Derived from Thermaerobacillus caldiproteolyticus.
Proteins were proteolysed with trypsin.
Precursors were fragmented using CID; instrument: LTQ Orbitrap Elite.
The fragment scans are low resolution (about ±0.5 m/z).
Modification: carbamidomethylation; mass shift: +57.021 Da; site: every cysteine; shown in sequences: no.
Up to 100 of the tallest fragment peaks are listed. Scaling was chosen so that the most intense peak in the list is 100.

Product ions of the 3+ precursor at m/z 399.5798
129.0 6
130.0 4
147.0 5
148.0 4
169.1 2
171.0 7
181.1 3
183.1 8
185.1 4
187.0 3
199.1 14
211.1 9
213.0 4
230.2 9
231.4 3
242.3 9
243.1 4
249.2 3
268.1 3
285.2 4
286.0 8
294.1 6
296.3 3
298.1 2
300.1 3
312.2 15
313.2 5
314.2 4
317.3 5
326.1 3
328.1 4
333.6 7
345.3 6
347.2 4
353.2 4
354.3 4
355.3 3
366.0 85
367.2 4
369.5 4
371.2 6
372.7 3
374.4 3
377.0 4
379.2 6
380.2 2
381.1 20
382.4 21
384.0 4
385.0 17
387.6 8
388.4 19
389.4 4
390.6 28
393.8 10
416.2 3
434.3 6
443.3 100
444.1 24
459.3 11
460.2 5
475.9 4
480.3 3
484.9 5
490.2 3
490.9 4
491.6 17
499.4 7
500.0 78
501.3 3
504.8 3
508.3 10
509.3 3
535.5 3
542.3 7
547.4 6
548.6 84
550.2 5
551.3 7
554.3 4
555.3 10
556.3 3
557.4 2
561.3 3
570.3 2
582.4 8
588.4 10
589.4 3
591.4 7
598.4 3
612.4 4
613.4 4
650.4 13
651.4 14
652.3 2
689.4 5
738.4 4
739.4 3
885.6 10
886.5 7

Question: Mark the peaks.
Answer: y(8)^2+ 443.3; y(10)^3+ 366.0; y(10)^2+ 548.6; y(9)^2+ 500.0; y(3) 388.4; b(3) 312.2; b(2) 199.1; y(4) 459.3; parent-18^3+ 393.8; y(8) 885.6; y(5) 588.4; b(5) 508.3; y(4)^2+ 230.2; y(8) 13C 886.5; y(6) 689.4; y(1) 147.0; y(4) 13C 460.2; b(7) 738.4; y(3) 13C 389.4; y(5) 13C 589.4; b(5) 13C 509.3; b(2)-18 181.1

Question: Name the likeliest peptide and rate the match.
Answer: TPIPVTEAIKK (99%)